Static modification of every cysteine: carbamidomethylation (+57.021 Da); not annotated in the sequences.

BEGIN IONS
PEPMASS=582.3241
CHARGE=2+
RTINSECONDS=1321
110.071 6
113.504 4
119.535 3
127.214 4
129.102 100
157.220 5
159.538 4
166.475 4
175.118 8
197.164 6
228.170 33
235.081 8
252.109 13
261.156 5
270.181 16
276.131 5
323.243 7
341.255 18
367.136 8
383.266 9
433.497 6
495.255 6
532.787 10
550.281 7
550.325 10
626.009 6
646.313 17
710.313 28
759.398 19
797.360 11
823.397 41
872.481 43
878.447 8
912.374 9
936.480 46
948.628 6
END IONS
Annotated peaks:
261.156: y(3) +GGK
710.313: y(8)
823.397: y(9) +I
936.480: y(10) +I
532.787: y(11)^2 +K
228.170: b(2) +VK
341.255: b(3) +I
129.102: y(1)-H2O
646.313: y(8)-CH4SO
759.398: y(9)-CH4SO
872.481: y(10)-CH4SO
323.243: b(3)-H2O
550.325: p-CH4SO^2
ID: VKIISSM(ox)GAGGK
Conf.: probable, 90%
Close rivals: none
Chemical formula: C49H90N14O16S | Intensity explained: 70% | Backbone bonds with an ion: 5 of 11 | Source protein: UBA/THIF-type NAD/FAD binding protein (Fjoh_2776, A5FG62) | Protein positions: 139-150 | Protein's organism: Flavobacterium johnsoniae | Measured neutral mass: 1162.634 Da | Residues the ladder does not order: S5-A9, G10-K12

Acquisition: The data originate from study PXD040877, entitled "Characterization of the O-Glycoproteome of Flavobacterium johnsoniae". This one is from Flavobacterium johnsoniae UW101. The sample: strain: UW101; extract: SDS-PAGE gel bands, trypsin digest. Proteolysis was carried out with trypsin. The mass spectrometer used for acquisition was Orbitrap Fusion Lumos.